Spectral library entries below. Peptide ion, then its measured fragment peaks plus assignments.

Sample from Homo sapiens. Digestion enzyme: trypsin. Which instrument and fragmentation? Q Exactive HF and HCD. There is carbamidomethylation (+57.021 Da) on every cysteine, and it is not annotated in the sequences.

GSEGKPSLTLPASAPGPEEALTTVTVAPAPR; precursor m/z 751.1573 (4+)
212.139;6
220.634;5 y4++
227.103;6 internal PE
238.118;31 internal PAS-H2O
255.145;15 y2-NH3
256.128;10 internal PAS
272.175;16 y2
284.124;5 internal GPE
300.170;11
309.156;15
327.167;9 internal PASA
356.149;8
381.176;17 internal PGPE
413.254;5
420.217;6 b9-H2O++
423.233;6 y4-NH3
440.262;82 y4
459.220;8 b5
464.214;7
492.208;6
494.300;10
510.220;17 internal PGPEE
511.299;71 y5
566.259;12
572.300;5
581.253;17 internal PGPEEA
591.318;6
601.801;5
602.302;6
603.292;7
610.367;41 y6
615.797;20
631.324;6
640.689;7
665.324;13
665.836;7
666.343;10
676.325;5
694.340;18
697.425;5
702.378;5
703.081;7
703.354;14
704.386;13
704.894;14
711.415;100 y7
714.863;5
756.387;8 b8
767.386;6
777.376;12
777.911;6
778.390;10
785.390;8
795.388;13
801.440;7
810.483;35 y8
829.431;23
830.424;11
835.444;5
836.389;7
839.425;25 b9-H2O
844.455;8 y17-H2O++
853.460;36 y17++
857.433;29 b9
859.453;5
860.411;11
873.456;17
878.425;20
888.969;6
896.441;7
907.413;11
911.529;33 y9
916.455;19
934.485;5
942.523;5 a10
952.510;24 b10-H2O
970.520;91 b10
974.501;16
977.492;14
995.509;7 b21++
1001.559;7
1002.536;6
1012.579;47 y10
1029.541;13
1060.528;5
1078.546;15
1087.583;16
1125.671;14 y11
1130.604;11
1196.707;16 y12
1199.661;6
1200.663;16
1202.640;6
1207.622;6 b13-H2O
1230.593;6
1243.685;17
1278.679;6 b14-H2O
1296.682;18 b14
1325.752;8 y13
1326.739;6
Posterior probability: 90%

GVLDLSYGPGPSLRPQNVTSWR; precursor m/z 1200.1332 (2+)
167.081;1 internal PS-H2O
175.119;19 y1
185.092;2 internal PS
229.118;2 internal LD
244.166;1
270.181;2 b3
274.119;1 internal SW
284.356;1
314.149;2
321.155;1
332.160;2
344.170;6 y2-NH3
361.198;2 y2
385.206;7 b4
426.235;1
431.202;2 y3-NH3
448.229;2 y3
470.297;2 a5
472.240;2
474.252;2
498.290;2 b5
549.281;4 y4
585.318;2 b6
591.316;2
600.262;2
617.286;2
644.530;1
648.347;5 y5
700.344;2
720.888;4 y12++
730.368;2 b7-H2O
745.364;2 y6-NH3
757.835;1
762.387;2 y6
789.418;8 y14-NH3++
797.923;7 y14++
798.436;3
817.924;6 y15-NH3++
826.436;10 y15++
870.442;2
899.956;4
907.966;6 y16++
941.469;2 b10-H2O
951.976;4
958.490;2
970.470;5 y8-NH3
986.018;2
986.510;4
987.503;30 y8
993.542;5
994.587;2
999.014;2 y18-H2O++
999.514;6 y18-NH3++
1008.026;100 y18++
1055.527;4
1057.525;2
1065.538;5 y19++
1069.172;2
1126.570;6 y9-NH3
1155.881;2
1156.565;2
1164.592;4
1170.100;2
1178.115;11
1179.613;11
1182.622;8
1185.106;6
1185.616;9
1188.920;5
1191.128;24 p-H2O++
1191.619;45 p-NH3++
1193.096;10
1239.628;2
1246.604;2
1289.282;5
1289.606;4
1327.336;3
1327.634;3
1412.746;8 b14
1417.691;4
1423.727;6 y12-NH3
1437.744;2
1480.760;4 y13-NH3
1577.816;11 y14-NH3
1591.838;2
1592.812;4
1634.853;14 y15-NH3
1635.851;15 y15-NH3 isotope
1797.912;5 y16-NH3
1884.926;4 y17-NH3
1885.911;7
2197.153;5
2225.133;4 b21
2226.150;8 y20-NH3
2243.172;3 y20
2245.133;2
Posterior probability: 99%